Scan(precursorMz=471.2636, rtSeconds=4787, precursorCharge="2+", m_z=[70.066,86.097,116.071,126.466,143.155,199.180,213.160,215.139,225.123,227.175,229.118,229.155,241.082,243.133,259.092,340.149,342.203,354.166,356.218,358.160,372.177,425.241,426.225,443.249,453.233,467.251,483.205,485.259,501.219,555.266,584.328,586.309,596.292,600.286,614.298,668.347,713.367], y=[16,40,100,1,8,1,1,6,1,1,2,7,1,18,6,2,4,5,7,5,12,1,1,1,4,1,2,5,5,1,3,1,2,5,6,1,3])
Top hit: LELEEVLP
Chance of being right: 0.99
Competing matches: none
Modifications: none | Formula: C43H72N8O15 | Error: +1.0 ppm | Share of listed intensity explained: 89% | Bond coverage: 6 of 7 | Protein: Beta-glucosidase cel3A (SMACR_04515, A0A8S8ZR20) | Taxon: Sordaria macrospora | Neutral mass: 940.513 Da
Fragment matches: {"116.071": "y(1)+ +P", "229.155": "y(2)+ +L", "586.309": "y(5)+ +EEV", "243.133": "b(2)+ +LE", "356.218": "b(3)+ +L", "485.259": "b(4)+ +E", "614.298": "b(5)+ +E", "713.367": "b(6)+ +V", "225.123": "b(2)-H2O+", "467.251": "b(4)-H2O+", "596.292": "b(5)-H2O+", "215.139": "a(2)+", "213.160": "int(VL)", "229.118": "int(EV)", "241.082": "int(EE-H2O)", "259.092": "int(EE)", "340.149": "int(EEV-H2O)", "342.203": "int(EVL)", "354.166": "int(ELE-H2O)", "358.160": "int(EEV)", "372.177": "int(ELE)", "501.219": "int(ELEE)", "70.066": "Imm-P", "86.097": "Imm-L/I"}

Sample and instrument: The sample was taken from Sordaria macrospora. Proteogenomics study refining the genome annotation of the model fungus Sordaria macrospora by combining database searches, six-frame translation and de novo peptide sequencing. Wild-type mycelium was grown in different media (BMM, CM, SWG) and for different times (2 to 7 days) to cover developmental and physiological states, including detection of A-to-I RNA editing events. Sample conditions: strain: R19027 (wild type); genotype: wild type; genome: PRJNA391581; material: mycelium; time: 7 days; medium: BMM liquid medium; method: trypsin digestion, pH 8. Protein digestion was performed with trypsin.